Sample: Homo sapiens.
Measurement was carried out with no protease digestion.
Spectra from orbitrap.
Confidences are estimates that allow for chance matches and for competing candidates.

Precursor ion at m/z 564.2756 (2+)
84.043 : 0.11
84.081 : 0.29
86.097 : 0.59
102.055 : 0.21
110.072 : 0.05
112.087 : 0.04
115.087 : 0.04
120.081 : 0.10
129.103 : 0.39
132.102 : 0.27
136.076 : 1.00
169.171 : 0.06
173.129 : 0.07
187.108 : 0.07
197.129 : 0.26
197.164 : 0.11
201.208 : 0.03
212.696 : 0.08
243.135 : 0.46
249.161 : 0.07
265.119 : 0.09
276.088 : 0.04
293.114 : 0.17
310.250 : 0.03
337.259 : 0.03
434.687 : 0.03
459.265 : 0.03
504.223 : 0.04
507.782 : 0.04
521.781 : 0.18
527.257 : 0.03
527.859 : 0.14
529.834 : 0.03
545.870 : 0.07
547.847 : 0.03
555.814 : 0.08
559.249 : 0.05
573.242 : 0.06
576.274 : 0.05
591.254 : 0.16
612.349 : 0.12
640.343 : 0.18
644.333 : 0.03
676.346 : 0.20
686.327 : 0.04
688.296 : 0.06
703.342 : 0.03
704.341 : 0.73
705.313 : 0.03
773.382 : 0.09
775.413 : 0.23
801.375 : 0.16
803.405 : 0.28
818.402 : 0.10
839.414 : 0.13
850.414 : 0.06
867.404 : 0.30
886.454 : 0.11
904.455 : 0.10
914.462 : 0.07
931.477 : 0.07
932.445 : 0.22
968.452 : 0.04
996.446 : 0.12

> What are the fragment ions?
84.043 = imm E-H2O, 86.097 = imm L/I, 102.055 = imm E, 112.087 = imm R-NH3, 132.102 = y1, 136.076 = imm Y, 243.135 = y2-H2O, 265.119 = int. YE-CO, 293.114 = int. YE, 504.223 = b4, 527.257 = b5-CH4SO, 573.242 = b5-H2O, 591.254 = b5, 640.343 = b6-CH4SO, 676.346 = a6, 686.327 = b6-H2O, 704.341 = b6, 803.405 = b7-CH4SO, 839.414 = a7, 867.404 = b7, 932.445 = b8-CH4SO, 968.452 = a8, 996.446 = b8

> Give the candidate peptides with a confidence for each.
RM[+15.9949]AESLYEI
Est. probability: 0.99

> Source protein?
Transmembrane 9 superfamily member 1 (TM9SF1, O15321), residues 87 to 95.

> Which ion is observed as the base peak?
The peak at m/z 136.076 is assigned to imm Y, which represents the immonium ion of tyrosine.

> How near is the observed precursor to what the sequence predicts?
The m/z should be 564.2737 in theory, so the error is +3.4 ppm.

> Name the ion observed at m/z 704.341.
The ion at m/z 704.341 is b6, corresponding to the first 6 residues (RMAESL), charge 1+.